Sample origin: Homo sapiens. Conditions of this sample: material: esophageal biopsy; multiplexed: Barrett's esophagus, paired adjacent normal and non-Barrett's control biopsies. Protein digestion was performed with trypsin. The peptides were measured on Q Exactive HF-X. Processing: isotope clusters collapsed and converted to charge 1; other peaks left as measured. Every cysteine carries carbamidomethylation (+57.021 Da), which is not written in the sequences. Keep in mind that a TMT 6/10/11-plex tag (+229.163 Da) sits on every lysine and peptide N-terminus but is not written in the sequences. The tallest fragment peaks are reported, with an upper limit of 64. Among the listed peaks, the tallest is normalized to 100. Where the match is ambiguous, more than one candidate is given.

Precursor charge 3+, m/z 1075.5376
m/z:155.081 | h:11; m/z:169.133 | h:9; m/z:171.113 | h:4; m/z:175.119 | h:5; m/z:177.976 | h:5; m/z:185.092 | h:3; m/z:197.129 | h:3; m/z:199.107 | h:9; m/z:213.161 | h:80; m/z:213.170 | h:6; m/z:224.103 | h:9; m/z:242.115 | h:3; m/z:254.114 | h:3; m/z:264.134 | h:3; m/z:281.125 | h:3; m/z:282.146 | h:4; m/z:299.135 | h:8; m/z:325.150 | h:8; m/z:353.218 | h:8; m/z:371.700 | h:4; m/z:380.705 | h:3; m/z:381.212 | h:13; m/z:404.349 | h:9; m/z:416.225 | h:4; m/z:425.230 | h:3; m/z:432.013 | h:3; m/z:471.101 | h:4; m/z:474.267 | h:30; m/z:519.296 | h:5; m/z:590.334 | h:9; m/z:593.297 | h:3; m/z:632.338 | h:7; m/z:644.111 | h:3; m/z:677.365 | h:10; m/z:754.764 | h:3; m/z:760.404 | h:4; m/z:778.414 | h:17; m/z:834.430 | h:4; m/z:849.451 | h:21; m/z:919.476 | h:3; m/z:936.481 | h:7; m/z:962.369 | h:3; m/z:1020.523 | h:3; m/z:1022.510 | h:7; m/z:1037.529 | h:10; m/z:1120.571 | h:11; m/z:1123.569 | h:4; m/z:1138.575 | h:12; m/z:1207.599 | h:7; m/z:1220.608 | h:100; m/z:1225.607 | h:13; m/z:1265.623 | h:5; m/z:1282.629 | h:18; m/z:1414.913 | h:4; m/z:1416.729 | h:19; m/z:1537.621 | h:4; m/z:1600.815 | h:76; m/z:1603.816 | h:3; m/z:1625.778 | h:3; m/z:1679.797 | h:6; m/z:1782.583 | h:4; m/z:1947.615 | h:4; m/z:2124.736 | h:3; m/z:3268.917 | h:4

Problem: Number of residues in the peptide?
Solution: 32 residues.

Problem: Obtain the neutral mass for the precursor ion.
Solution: (m/z − 1.00728) × 3 = 3223.591 Da.

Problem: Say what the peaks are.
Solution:
175.119  y(1)
474.267  y(4)
632.338  y(6)
834.430  y(8)
1022.510  y(10)
1220.608  y(12)
1416.729  y(14)
1600.815  y(16)
519.296  b(3)
590.334  b(4)
677.365  b(5)
778.414  b(6)
849.451  b(7)
936.481  b(8)
1037.529  b(9)
1138.575  b(10)
1225.607  b(11)
1282.629  b(12)
1265.623  y(27)-H2O(2+)
760.404  b(6)-H2O
1120.571  b(10)-H2O
1207.599  b(11)-H2O
155.081  int. GP
169.133  int. PV-CO
171.113  int. TP-CO
185.092  int. PS
197.129  int. PV
199.107  int. TP
224.103  int. SGP-H2O
242.115  int. SGP
264.134  int. PSP-H2O
282.146  int. PSP
299.135  int. SGPG
381.212  int. PSPV

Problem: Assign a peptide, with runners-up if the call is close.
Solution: TTSASTASTTSGPGSTPSPVPTTSTTSAPTTR 0.99